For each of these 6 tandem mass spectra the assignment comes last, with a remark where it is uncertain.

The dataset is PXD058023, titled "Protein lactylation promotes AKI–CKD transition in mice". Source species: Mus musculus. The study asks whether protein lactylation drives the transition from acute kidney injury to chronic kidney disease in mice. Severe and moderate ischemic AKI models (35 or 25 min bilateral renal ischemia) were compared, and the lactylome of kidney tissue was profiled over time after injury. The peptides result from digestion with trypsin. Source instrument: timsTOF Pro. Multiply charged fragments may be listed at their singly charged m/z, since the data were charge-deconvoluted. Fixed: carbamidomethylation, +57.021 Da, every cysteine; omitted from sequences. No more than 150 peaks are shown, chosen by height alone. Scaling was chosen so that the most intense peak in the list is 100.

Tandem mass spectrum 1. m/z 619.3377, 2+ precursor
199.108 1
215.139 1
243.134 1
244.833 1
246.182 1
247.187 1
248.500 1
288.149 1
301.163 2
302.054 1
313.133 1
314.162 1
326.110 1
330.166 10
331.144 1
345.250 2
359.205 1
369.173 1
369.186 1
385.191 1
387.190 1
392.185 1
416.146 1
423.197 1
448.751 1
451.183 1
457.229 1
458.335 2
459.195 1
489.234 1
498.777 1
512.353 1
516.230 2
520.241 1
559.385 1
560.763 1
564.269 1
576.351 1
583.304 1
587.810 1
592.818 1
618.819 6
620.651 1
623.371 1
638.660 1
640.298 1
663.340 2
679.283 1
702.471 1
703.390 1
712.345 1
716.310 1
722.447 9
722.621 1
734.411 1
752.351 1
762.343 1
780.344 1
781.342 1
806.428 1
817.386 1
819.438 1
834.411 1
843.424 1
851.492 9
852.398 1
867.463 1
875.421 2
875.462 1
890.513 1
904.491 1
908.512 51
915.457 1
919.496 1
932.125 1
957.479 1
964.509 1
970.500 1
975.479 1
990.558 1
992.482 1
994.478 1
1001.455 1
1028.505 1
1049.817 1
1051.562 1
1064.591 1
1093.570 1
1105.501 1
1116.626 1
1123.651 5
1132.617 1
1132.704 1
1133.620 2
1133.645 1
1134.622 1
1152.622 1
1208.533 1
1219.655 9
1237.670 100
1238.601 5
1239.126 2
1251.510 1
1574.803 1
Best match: DK(hib)GEYTLVVK
Confidence in the match: 90%
Labelled peaks: 215.14 internal TL, 246.18 y2, 247.19 y2 M+1, 330.17 b2, 331.14 b5-H2O++, 345.25 y3, 369.17 b3-H2O, 387.19 b3, 451.18 internal GEYT, 458.34 y4, 516.23 b4, 559.39 y5, 564.27 internal K(hib)GEY, 679.28 b5, 722.45 y6, 752.35 a6, 762.34 b6-H2O, 780.34 b6, 851.49 y7, 875.42 b7-H2O, 890.51 y8-H2O, 908.51 y8, 975.48 b8-NH3, 992.48 b8, 1237.67 p

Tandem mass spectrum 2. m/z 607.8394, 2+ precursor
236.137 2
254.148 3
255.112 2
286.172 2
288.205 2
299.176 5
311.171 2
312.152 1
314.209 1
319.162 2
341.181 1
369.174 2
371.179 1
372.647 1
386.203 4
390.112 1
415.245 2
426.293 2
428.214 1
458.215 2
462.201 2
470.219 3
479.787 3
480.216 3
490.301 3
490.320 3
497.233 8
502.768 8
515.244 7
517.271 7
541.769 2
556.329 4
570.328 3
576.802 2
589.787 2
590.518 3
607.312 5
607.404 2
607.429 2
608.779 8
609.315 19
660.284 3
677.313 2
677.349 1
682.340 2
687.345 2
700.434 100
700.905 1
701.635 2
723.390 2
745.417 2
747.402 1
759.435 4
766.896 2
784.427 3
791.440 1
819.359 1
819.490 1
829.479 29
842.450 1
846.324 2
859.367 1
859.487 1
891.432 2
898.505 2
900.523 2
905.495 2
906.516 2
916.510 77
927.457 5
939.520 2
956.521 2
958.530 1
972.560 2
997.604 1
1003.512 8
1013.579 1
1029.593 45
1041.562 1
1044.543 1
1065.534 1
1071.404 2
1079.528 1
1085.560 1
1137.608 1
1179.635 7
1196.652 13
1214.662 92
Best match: GQISEPLK(hib)TR
Confidence in the match: 90%
Labelled peaks: 299.18 b3, 369.17 b4-NH3, 386.20 b4, 415.25 y6++, 490.30 y3, 497.23 b5-H2O, 515.24 b5, 570.33 y9-H2O++, 700.43 y5, 829.48 y6, 898.51 y7-H2O, 916.51 y7, 939.52 b8, 1029.59 y8

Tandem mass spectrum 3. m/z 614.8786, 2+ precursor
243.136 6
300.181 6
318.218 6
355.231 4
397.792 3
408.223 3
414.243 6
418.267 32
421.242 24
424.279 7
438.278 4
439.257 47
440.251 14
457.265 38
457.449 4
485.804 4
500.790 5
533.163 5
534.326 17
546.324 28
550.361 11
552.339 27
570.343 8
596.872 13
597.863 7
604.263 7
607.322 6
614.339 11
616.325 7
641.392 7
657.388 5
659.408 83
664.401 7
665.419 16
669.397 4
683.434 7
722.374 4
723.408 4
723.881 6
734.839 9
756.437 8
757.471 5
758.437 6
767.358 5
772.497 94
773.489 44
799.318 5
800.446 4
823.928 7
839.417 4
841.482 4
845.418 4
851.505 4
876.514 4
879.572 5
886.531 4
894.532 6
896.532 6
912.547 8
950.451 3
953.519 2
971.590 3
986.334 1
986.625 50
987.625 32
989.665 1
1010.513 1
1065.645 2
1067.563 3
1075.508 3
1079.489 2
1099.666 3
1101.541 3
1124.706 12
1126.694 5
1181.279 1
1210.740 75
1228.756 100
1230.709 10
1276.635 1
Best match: ELK(hib)LLQTIGK
Confidence in the match: 90%
Labelled peaks: 243.14 b2, 418.27 y4, 439.26 b3-H2O, 457.27 b3, 546.32 y5, 550.36 y9++, 552.34 b4-H2O, 570.34 b4, 641.39 y6-H2O, 659.41 y6, 665.42 b5-H2O, 683.43 b5, 772.50 y7, 894.53 b7-H2O, 912.55 b7, 986.63 y8, 987.63 y8 M+1, 1228.76 p

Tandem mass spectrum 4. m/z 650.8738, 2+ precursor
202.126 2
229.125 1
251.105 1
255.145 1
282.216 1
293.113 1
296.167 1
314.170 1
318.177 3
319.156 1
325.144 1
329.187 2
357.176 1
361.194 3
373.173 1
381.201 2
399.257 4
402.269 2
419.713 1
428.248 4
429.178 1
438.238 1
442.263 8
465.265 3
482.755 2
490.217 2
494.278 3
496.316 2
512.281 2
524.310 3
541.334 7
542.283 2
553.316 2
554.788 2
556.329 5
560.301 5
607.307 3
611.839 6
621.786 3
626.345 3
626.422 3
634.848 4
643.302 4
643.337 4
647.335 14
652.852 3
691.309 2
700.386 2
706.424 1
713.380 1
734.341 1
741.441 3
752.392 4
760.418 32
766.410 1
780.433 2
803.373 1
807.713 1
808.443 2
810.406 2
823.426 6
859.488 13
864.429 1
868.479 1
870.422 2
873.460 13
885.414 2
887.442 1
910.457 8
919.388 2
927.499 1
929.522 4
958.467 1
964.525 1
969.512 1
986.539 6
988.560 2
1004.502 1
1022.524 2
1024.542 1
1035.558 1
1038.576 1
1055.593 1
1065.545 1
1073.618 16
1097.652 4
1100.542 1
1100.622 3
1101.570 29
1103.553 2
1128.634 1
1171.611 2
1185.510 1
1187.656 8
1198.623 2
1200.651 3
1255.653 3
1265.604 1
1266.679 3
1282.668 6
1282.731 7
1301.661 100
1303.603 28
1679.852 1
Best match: LNK(hib)VISELNGK
Confidence in the match: 90%
Labelled peaks: 318.18 y3, 357.18 internal ELN, 428.25 internal NK(hib)V, 442.26 b3, 524.31 b4-NH3, 541.33 b4, 560.30 y5, 647.34 y6, 760.42 y7, 859.49 y8, 1073.62 y9, 1187.66 y10

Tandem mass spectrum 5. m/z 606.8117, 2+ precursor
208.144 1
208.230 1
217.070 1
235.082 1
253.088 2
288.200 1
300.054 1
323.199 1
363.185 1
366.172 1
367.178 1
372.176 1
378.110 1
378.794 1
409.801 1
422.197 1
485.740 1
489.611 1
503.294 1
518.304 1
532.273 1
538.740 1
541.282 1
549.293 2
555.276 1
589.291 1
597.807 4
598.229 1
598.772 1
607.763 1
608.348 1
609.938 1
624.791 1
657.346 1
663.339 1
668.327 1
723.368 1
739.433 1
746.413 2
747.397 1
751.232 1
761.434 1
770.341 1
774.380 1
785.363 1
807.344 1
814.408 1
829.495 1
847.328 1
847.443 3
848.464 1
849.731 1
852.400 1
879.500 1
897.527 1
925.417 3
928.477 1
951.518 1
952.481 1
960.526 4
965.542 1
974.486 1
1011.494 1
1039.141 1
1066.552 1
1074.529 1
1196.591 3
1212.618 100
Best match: DHLTK(hib)EDLR
Confidence in the match: 35%
Labelled peaks: 235.08 b2-H2O, 253.09 b2, 288.20 y2, 366.17 b3, 549.29 y8++, 597.81 p-H2O++, 663.34 b5-H2O, 847.44 y6, 925.42 b7, 960.53 y7

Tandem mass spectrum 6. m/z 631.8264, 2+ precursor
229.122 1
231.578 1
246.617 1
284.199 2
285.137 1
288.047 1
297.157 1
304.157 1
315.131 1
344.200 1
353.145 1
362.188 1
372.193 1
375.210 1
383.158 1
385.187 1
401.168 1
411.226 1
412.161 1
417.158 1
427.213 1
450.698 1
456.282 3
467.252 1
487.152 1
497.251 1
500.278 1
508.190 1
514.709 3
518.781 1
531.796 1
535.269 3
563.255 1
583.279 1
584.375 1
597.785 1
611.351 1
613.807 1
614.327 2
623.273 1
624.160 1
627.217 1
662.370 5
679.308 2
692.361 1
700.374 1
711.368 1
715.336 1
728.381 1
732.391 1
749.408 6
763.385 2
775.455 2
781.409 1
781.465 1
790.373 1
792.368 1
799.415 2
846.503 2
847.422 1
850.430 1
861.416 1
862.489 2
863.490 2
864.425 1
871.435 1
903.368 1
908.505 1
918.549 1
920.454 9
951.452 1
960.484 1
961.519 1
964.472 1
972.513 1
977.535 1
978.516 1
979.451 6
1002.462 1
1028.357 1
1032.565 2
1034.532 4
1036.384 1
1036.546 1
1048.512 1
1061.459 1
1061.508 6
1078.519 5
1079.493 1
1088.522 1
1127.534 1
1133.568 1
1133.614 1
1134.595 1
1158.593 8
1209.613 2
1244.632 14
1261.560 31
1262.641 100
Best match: EVGDIK(hib)ASTEK
Confidence in the match: 40%
Labelled peaks: 229.12 b2, 375.21 y6++, 383.16 b4-H2O, 401.17 b4, 535.27 y5, 711.37 b6-NH3, 728.38 b6, 732.39 y6-NH3, 749.41 y6, 781.41 b7-H2O, 799.42 b7, 862.49 y7, 960.48 y8-NH3, 1034.53 y9, 1133.61 y10, 1262.64 p